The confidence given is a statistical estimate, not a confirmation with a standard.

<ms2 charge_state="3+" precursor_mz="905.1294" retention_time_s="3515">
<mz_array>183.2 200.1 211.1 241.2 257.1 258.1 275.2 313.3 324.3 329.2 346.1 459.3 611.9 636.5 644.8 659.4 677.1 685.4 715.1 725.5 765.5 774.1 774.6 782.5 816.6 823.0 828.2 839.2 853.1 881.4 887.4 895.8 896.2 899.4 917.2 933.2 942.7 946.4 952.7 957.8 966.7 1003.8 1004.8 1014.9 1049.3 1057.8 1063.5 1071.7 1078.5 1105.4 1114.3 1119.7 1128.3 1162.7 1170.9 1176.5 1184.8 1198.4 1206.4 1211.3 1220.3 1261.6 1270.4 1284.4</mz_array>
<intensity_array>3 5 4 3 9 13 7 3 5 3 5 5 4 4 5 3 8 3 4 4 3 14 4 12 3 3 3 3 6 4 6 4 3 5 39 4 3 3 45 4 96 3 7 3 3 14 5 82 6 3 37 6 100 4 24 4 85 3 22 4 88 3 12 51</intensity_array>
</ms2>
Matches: {"TGERTNPMPSGRFDSAQVPLILAQQ": "confident, 99%"}
Mods: none; Chemical formula: C116H189N35O38S; Explained intensity: 67%; Bonds covered: 11 of 24; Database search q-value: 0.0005; Species: Pogona vitticeps
Explained peaks: 1128.3 -> b21(2+), 966.7 -> b18(2+), 1220.3 -> b23(2+), 1184.8 -> b22(2+), 1071.7 -> b20(2+), 1284.4 -> b24(2+), 917.2 -> b17(2+), 774.1 -> b14(2+), 258.1 -> y2-NH3, 782.5 -> y7, 257.1 -> y2-H2O, 677.1 -> b19(3+), 275.2 -> y2, 887.4 -> b8, 459.3 -> y4, 346.1 -> y3, 659.4 -> b6, 685.4 -> y6, 329.2 -> y3-NH3

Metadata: Sample origin: Pogona vitticeps. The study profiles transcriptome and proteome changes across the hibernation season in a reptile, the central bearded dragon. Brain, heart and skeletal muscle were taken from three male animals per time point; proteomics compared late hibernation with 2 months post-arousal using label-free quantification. Proteins were proteolysed with trypsin. Mass spectrometer used: Orbitrap Fusion Lumos. The fragment scans are low resolution (about ±0.5 m/z).